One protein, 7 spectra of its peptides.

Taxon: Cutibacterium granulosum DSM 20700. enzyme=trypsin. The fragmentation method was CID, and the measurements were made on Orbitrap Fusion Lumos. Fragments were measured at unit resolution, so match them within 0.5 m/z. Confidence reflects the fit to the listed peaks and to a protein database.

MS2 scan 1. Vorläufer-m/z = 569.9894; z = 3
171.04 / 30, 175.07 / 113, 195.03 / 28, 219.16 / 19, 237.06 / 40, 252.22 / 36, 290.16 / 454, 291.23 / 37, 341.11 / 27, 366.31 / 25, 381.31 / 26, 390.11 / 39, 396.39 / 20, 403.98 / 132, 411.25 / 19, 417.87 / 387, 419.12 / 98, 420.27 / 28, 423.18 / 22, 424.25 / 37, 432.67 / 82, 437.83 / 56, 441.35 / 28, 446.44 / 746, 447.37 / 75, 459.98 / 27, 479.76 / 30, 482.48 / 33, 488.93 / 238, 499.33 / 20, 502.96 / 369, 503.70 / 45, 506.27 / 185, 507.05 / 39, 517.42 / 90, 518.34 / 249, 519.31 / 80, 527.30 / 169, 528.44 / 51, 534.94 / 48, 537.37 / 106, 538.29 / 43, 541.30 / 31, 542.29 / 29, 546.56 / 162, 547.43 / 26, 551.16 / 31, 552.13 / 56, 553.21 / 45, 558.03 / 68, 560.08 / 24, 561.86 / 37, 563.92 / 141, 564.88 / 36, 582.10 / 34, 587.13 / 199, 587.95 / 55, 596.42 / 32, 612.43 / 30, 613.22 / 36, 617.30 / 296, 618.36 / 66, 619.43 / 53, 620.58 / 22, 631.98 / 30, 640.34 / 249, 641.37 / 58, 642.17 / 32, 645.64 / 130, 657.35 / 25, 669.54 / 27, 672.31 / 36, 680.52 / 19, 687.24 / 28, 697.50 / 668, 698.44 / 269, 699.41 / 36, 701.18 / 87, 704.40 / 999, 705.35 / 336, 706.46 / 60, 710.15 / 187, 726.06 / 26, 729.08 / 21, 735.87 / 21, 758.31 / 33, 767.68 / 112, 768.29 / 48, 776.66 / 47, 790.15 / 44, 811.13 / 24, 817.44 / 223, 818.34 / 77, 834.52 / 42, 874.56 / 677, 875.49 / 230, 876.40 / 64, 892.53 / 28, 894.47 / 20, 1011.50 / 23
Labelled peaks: {"y(1)": 175.07, "y(2)": 290.16, "b(4)-NH3": 411.25, "b(8)(2+)": 417.87, "b(9)(2+)": 446.44, "b(10)(2+)": 502.96, "y(9)(2+)": 506.27, "y(4)": 518.34, "y(4) M+1": 519.31, "b(5)": 527.30, "b(5) M+1": 528.44, "b(11)-H2O(2+)": 537.37, "b(11)(2+)": 546.56, "y(5)": 617.30, "y(5) M+1": 618.36, "b(6)": 640.34, "b(6) M+1": 641.37, "b(13)(2+)": 645.64, "b(7)": 697.50, "b(7) M+1": 698.44, "y(6)": 704.40, "y(6) M+1": 705.35, "b(14)(2+)": 710.15, "b(15)(2+) or y(15)-H2O(2+)": 767.68, "y(7)": 817.44, "y(7) M+1": 818.34, "b(8)": 834.52, "y(8)": 874.56, "y(8) M+1": 875.49, "y(9)": 1011.50}
Putative peptide: RTVAVLGHGISVVEDR (0.99)

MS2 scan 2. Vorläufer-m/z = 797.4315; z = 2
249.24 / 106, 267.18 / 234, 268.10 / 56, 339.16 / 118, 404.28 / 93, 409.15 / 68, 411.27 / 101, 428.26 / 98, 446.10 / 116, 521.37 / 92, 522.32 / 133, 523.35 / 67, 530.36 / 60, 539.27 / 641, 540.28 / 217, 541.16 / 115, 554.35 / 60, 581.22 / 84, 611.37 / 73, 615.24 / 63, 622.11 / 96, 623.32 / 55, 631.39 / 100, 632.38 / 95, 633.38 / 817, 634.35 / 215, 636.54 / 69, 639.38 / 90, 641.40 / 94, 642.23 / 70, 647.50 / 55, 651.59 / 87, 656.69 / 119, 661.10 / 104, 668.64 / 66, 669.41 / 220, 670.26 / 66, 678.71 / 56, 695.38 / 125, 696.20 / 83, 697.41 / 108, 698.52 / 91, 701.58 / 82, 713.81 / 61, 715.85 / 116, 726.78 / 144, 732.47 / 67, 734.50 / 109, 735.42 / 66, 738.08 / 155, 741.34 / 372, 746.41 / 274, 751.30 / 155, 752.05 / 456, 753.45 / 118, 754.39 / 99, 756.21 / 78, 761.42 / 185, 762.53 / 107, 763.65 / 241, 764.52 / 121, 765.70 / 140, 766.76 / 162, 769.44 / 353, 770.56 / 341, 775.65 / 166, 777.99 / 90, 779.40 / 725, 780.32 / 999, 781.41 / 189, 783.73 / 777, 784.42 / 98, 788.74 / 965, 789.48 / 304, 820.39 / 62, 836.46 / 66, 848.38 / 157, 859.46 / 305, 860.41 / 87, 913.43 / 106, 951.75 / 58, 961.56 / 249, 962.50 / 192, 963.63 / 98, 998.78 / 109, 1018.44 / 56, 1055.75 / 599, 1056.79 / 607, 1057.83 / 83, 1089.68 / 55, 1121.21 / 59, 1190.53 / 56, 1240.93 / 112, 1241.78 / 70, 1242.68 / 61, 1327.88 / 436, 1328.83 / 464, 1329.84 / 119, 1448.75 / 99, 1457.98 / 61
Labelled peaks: {"b(2)-H2O": 249.24, "b(2)": 267.18, "y(4)": 404.28, "b(4)": 411.27, "b(5)-NH3": 522.32, "b(5)": 539.27, "b(5) M+1": 540.28, "y(7)": 633.38, "y(7) M+1": 634.35, "b(13)(2+)": 639.38, "b(7)": 735.42, "y(8)": 746.41, "precursor-H2O(2+)": 788.74, "a(8)": 820.39, "b(8)": 848.38, "y(9)": 859.46, "y(9) M+1": 860.41, "b(9)": 961.56, "b(9) M+1": 962.50, "b(10)": 1018.44, "y(11)": 1055.75, "b(12)": 1190.53, "y(14)": 1327.88}
Putative peptide: HESGQPVLIGTASVAK (0.99)

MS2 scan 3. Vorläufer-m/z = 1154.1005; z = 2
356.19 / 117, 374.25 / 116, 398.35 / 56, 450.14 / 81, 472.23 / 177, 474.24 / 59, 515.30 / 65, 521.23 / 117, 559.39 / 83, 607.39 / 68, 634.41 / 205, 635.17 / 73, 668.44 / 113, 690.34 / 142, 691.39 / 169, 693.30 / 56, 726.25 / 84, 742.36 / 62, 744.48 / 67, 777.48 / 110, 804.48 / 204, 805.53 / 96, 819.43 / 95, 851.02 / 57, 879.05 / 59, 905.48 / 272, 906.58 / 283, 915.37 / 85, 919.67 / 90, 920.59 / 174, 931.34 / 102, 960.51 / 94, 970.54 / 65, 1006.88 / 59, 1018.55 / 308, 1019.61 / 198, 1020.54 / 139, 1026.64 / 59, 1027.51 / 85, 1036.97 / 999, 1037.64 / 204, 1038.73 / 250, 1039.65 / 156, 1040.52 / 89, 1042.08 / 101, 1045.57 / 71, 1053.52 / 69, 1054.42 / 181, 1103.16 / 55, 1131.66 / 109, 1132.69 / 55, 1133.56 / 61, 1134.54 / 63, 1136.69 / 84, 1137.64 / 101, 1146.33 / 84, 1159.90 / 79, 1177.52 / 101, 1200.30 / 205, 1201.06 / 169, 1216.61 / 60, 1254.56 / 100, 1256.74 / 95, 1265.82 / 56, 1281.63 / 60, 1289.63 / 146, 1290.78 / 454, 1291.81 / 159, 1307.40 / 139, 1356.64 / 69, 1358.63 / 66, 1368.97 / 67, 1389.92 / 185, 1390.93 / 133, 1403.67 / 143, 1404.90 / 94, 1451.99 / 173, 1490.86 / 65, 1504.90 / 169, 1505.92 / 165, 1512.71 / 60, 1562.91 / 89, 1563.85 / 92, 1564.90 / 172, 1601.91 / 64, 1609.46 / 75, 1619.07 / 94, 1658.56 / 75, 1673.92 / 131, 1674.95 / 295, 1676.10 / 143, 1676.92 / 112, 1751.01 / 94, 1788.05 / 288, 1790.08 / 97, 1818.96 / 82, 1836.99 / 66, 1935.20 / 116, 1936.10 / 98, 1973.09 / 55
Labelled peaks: {"b(3)-H2O": 356.19, "b(3)": 374.25, "y(4)": 472.23, "b(4)": 521.23, "y(5)": 559.39, "b(5)": 634.41, "y(6)": 690.34, "b(6)": 691.39, "b(7)": 804.48, "b(7) M+1": 805.53, "y(8)": 905.48, "y(9) or b(9)": 1018.55, "y(10)": 1131.66, "y(10) M+1": 1132.69, "y(12)": 1289.63, "y(16)": 1673.92, "b(17)-NH3": 1818.96}
Putative peptide: VHHFLGLDVSAILSQMSPAER (0.99)

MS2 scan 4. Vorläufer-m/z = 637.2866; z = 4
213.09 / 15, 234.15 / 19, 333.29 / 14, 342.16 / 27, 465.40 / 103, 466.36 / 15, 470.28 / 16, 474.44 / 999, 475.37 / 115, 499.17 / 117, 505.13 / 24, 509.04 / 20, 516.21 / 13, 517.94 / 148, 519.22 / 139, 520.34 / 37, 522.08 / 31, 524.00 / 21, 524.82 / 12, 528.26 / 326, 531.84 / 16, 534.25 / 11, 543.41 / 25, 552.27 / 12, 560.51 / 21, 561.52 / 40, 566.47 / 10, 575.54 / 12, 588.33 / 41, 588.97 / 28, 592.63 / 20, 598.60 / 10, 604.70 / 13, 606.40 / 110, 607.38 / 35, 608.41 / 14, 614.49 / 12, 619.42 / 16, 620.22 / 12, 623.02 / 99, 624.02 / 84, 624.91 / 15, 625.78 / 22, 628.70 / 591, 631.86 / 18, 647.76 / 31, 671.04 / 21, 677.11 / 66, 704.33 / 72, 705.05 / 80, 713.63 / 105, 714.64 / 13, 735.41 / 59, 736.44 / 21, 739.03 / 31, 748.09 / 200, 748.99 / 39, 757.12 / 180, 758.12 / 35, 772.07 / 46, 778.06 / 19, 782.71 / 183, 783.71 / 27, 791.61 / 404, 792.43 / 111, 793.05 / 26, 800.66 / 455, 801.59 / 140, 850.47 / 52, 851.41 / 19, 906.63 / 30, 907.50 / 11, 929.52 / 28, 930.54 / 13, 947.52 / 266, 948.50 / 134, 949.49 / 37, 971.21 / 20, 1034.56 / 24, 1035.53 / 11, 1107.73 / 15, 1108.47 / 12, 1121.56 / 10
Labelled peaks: {"y(9)(2+)": 474.44, "b(13)-H2O(3+)": 499.17, "y(10)(2+)": 517.94, "y(5)": 519.22, "y(5) M+1": 520.34, "b(14)-H2O(3+)": 528.26, "y(11)(2+)": 561.52, "y(6)": 606.40, "y(6) M+1": 607.38, "b(11)-H2O(2+)": 623.02, "b(12)(2+)": 713.63, "y(7)": 735.41, "y(7) M+1": 736.44, "b(13)-H2O(2+)": 748.09, "b(13)(2+)": 757.12, "b(14)-H2O(2+)": 791.61, "b(14)(2+)": 800.66, "y(8)": 850.47, "y(8) M+1": 851.41, "b(16)(2+)": 906.63, "y(9)-H2O": 929.52, "y(9)-H2O M+1": 930.54, "y(9)": 947.52, "y(9) M+1": 948.50, "b(17)(2+)": 971.21}
Putative peptide: GLEHHEETELSYSSPDESGEVSK (0.99)

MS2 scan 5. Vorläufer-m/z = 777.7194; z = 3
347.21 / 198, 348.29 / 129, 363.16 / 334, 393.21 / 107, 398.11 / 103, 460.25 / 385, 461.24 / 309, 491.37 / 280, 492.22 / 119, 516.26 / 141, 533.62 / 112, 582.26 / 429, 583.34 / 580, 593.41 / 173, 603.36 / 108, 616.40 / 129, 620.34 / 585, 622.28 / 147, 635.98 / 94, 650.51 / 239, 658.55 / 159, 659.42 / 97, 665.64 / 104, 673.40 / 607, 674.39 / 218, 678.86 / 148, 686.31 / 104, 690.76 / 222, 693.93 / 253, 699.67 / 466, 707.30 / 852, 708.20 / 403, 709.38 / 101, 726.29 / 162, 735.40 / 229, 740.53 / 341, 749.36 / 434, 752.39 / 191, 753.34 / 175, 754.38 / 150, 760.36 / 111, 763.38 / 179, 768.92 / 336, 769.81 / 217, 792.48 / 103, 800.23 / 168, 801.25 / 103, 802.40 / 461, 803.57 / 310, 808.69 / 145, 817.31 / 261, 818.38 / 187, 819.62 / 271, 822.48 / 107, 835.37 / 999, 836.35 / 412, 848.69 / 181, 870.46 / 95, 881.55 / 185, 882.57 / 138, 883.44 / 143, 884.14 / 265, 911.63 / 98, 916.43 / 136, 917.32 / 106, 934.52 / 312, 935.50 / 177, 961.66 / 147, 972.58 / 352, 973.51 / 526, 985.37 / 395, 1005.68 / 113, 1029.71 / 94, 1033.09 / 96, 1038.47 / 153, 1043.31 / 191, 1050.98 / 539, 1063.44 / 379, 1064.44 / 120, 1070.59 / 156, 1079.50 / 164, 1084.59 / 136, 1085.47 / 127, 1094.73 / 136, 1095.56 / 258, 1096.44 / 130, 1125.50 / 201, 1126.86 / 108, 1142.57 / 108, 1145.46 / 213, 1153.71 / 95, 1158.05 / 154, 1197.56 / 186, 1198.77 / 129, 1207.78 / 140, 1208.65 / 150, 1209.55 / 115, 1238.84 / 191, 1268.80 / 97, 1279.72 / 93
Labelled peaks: {"y(3)": 363.16, "b(4)": 393.21, "y(4)": 491.37, "b(6)": 593.41, "y(5)": 620.34, "b(13)(2+)": 699.67, "y(6)": 707.30, "y(6) M+1": 708.20, "b(14)(2+)": 749.36, "y(13)(2+)": 763.38, "y(7)": 835.37, "y(7) M+1": 836.35, "y(8)-H2O": 916.43, "y(8)": 934.52, "y(8) M+1": 935.50, "b(18)(2+)": 985.37, "b(19)(2+)": 1050.98, "y(9)": 1063.44, "y(9) M+1": 1064.44, "b(10)": 1084.59, "b(11)": 1197.56}
Putative peptide: GVHVVTVNDYLAEVQSEQMGR (0.99)

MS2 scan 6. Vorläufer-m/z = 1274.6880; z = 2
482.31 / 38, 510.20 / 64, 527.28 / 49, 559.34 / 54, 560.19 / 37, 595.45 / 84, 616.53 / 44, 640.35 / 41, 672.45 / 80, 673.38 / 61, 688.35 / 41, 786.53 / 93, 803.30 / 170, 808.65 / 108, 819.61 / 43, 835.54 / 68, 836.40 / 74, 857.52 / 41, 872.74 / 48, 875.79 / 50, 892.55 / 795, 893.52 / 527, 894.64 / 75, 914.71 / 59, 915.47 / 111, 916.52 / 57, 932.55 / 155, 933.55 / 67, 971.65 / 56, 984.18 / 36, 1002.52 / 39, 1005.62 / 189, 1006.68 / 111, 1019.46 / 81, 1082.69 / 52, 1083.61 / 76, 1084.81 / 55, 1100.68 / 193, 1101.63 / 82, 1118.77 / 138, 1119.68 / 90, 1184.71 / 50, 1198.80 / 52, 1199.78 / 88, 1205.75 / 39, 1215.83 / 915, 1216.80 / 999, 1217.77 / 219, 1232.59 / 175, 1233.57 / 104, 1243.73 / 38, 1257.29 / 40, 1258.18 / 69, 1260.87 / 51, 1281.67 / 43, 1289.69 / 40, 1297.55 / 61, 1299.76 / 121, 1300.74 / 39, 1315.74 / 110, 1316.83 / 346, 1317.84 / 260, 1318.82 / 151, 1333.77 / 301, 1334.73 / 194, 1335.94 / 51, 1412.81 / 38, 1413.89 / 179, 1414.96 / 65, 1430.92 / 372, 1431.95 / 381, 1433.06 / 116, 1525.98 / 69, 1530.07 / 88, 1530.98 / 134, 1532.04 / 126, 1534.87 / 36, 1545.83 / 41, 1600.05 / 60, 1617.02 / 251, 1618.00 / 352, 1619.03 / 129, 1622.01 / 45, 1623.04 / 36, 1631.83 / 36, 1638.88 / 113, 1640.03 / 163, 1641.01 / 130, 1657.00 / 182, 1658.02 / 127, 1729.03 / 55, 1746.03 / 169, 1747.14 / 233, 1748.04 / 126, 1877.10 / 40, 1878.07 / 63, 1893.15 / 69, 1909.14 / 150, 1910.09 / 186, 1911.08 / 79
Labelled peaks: {"b(5)": 527.28, "y(5)": 559.34, "b(6)": 640.35, "y(6)": 672.45, "b(7)-NH3": 786.53, "y(7)": 835.54, "y(8)": 892.55, "y(8) M+1": 893.52, "b(8)-NH3": 915.47, "b(8)-NH3 M+1": 916.52, "b(8)": 932.55, "b(8) M+1": 933.55, "b(9)-NH3": 1002.52, "y(9)": 1005.62, "y(9) M+1": 1006.68, "b(9)": 1019.46, "b(10)-H2O or y(10)-H2O": 1100.68, "y(10)": 1118.77, "y(10) M+1": 1119.68, "y(11)-NH3": 1198.80, "y(11)": 1215.83, "b(11)": 1232.59, "b(11) M+1": 1233.57, "y(12)-NH3": 1299.76, "y(12)-NH3 M+1": 1300.74, "b(12)-H2O": 1315.74, "y(12)": 1316.83, "y(12) M+1": 1317.84, "b(12)": 1333.77, "b(12) M+1": 1334.73, "y(13)-NH3": 1413.89, "y(13)-NH3 M+1": 1414.96, "y(13)": 1430.92, "y(13) M+1": 1431.95, "b(14)-H2O": 1525.98, "y(14)": 1530.07, "y(15)-NH3": 1600.05, "y(15)": 1617.02, "b(15)-H2O": 1638.88, "b(15)-NH3": 1640.03, "b(15)-NH3 M+1": 1641.01, "b(15)": 1657.00, "b(15) M+1": 1658.02, "y(16)-NH3": 1729.03, "y(16)": 1746.03, "b(17)": 1877.10, "y(17)": 1909.14, "y(17) M+1": 1910.09}
Putative peptide: LGIENLYESVNTPLIGYLNNAIK (0.99)

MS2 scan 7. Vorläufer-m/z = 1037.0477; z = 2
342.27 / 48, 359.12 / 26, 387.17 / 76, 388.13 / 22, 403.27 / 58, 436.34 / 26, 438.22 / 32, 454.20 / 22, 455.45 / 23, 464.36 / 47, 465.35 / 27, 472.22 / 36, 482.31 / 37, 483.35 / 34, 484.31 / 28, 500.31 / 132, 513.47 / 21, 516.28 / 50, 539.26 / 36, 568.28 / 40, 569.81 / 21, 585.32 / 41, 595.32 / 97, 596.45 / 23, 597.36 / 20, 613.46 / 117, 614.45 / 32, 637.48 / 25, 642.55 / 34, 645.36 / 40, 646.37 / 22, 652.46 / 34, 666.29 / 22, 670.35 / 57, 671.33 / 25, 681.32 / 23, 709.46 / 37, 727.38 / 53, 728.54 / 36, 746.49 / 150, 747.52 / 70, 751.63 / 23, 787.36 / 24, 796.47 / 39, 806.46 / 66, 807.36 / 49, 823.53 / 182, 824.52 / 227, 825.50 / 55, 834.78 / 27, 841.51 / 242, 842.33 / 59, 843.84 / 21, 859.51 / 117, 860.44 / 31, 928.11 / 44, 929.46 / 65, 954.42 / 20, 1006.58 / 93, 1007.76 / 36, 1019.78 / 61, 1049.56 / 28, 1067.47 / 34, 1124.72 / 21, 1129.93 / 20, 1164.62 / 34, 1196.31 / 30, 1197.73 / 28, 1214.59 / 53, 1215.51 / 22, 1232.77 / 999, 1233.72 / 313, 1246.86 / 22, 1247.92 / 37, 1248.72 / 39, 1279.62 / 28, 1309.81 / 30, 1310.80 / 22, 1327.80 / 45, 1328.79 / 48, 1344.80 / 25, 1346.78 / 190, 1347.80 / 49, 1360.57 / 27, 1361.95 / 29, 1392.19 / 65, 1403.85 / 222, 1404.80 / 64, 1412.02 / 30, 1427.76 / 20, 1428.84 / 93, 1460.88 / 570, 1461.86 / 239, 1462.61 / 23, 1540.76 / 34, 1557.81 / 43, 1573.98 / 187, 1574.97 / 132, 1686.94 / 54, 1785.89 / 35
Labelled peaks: {"y(3)": 403.27, "b(5)-H2O": 482.31, "b(5)": 500.31, "b(6)-H2O": 595.32, "b(6)": 613.46, "b(6) M+1": 614.45, "a(7)": 642.55, "y(5)": 645.36, "y(5) M+1": 646.37, "b(7)-H2O": 652.46, "b(8)-H2O": 709.46, "y(6)": 746.49, "y(6) M+1": 747.52, "b(9)-H2O": 823.53, "b(9)-NH3": 824.52, "b(9)-NH3 M+1": 825.50, "b(9)": 841.51, "b(9) M+1": 842.33, "y(7)": 859.51, "y(7) M+1": 860.44, "y(8)": 1006.58, "y(8) M+1": 1007.76, "b(11)-H2O": 1049.56, "b(12)-NH3": 1197.73, "y(10)": 1232.77, "y(10) M+1": 1233.72, "b(13)-H2O": 1309.81, "b(13)": 1327.80, "y(11)-H2O": 1328.79, "y(11)": 1346.78, "y(11) M+1": 1347.80, "y(12)": 1403.85, "y(12) M+1": 1404.80, "b(14)": 1428.84, "y(13)": 1460.88, "y(13) M+1": 1461.86, "b(15)-NH3": 1540.76, "b(15)": 1557.81, "y(14)": 1573.98, "y(14) M+1": 1574.97, "y(15)": 1686.94, "b(17)": 1785.89}
Putative peptide: GTDIILGGNPEFLTELDLR (0.99)

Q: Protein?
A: Protein translocase subunit SecA (secA, U1GM93).

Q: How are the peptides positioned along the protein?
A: GVHVVTVNDYLAEVQSEQMGR (123-143), VHHFLGLDVSAILSQMSPAER (144-164), RTVAVLGHGISVVEDR (257-272), LGIENLYESVNTPLIGYLNNAIK (273-295), HESGQPVLIGTASVAK (426-441), GTDIILGGNPEFLTELDLR (490-508), GLEHHEETELSYSSPDESGEVSK (853-875).

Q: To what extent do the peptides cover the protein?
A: Of 913 residues, they cover 139 (15%).